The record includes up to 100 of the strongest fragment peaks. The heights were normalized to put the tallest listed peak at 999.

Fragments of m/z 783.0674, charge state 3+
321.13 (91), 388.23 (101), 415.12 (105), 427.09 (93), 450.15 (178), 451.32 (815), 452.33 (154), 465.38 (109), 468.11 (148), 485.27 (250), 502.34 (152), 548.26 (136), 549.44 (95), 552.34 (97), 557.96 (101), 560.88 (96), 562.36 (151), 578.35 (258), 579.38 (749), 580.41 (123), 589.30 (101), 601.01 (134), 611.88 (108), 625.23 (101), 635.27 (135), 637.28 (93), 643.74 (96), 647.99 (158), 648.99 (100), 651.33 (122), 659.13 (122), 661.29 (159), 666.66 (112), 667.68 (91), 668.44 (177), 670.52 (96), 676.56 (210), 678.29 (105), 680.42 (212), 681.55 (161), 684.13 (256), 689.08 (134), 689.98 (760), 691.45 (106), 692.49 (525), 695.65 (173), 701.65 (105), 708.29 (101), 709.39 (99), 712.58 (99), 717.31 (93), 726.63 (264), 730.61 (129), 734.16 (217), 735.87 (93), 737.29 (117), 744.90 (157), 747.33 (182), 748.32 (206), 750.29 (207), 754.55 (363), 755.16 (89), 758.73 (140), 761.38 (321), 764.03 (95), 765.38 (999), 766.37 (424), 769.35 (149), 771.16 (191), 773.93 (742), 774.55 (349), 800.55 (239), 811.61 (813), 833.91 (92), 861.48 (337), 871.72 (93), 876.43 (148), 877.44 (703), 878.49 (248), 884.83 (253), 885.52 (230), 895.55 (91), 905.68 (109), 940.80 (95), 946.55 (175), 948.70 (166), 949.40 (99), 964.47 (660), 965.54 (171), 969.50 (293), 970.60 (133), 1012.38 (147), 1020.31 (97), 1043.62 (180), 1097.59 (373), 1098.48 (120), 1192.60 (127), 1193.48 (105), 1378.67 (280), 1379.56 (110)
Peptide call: [TMTpro]-NESLESPMGEWGFQK[TMTpro]
Match confidence: firm
PTMs: a TMTpro tag on the N-terminus and a TMTpro tag on K15
Explained intensity: 49%
Backbone bonds with an ion: 12 of 14
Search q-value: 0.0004
From protein: Starch-binding domain-containing protein 1 (STBD1, O95210)
Location: 143-157
Protein's organism: Homo sapiens
Labelled peaks: 451.32: y1 | 579.38: y2 | 969.50: y5 | 578.35: y7++ | 643.74: y8++ | 692.49: y9++ | 735.87: y10++ | 800.55: y11++ | 548.26: b2 | 635.27: b3 | 877.44: b5 | 964.47: b6 | 1192.60: b8 | 625.23: b9++ | 1378.67: b10 | 689.98: b10++ | 811.61: b12++ | 884.83: b13++ | 562.36: y2-NH3 | 765.38: y4-H2O | 773.93: b11-H2O++ | 452.33: y1 isotope | 580.41: y2 isotope | 766.37: y4-H2O isotope | 878.49: b5 isotope | 965.54: b6 isotope | 970.60: y5 isotope | 1193.48: b8 isotope | 1379.56: b10 isotope

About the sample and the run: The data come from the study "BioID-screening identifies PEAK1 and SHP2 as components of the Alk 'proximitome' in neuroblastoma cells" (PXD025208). The biological source of the sample is Homo sapiens. The study used BioID proximity labelling to identify proteins near the receptor tyrosine kinase ALK in neuroblastoma cells. Cells expressing inducible ALK-BirA* fusions were stimulated with ALKAL ligands with or without the ALK inhibitor lorlatinib. Biotinylated proteins were pulled down and quantified by TMT multiplexing. The sample was digested using trypsin. The peptide ions were fragmented by CID; the mass spectrometer was Orbitrap Fusion Lumos. Fragment masses are of low resolution, good to about 0.5 m/z.